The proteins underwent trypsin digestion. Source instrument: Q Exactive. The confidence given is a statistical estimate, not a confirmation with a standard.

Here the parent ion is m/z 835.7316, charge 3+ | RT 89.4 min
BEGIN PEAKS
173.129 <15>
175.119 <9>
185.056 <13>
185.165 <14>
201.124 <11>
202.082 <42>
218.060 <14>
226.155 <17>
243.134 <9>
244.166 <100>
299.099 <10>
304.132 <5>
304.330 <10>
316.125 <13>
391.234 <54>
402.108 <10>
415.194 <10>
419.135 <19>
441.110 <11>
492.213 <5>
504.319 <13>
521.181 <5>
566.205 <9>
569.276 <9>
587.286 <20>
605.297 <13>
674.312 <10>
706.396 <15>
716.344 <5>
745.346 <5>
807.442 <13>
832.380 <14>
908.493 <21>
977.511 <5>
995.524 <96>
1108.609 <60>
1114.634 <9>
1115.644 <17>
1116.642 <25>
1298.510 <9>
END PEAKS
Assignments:
173.129,int. IS-CO
185.056,b2-NH3
201.124,int. IS
202.082,b2
218.060,int. NC
226.155,y2-H2O
244.166,y2
299.099,b3-NH3
304.132,int. TCV
316.125,b3
391.234,y3
402.108,b4-NH3
419.135,b4
504.319,y4
566.205,b5
706.396,y6
807.442,y7
908.493,y8
977.511,y9-H2O
995.524,y9
1108.609,y10
1298.510,b14
Best candidate: SNNCFSAGTTGSGNVISTTCVLFPK, probability 99%
Mods: none
Chemical formula: C106H169N29O37S2
Mass error: +2.2 ppm
Backbone bonds with an ion: 13 of 24
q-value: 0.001
Observed mass: 2504.173 Da
Order not fixed by the main ion series: S1-N2, S6-N14, C20-V21, P24-K25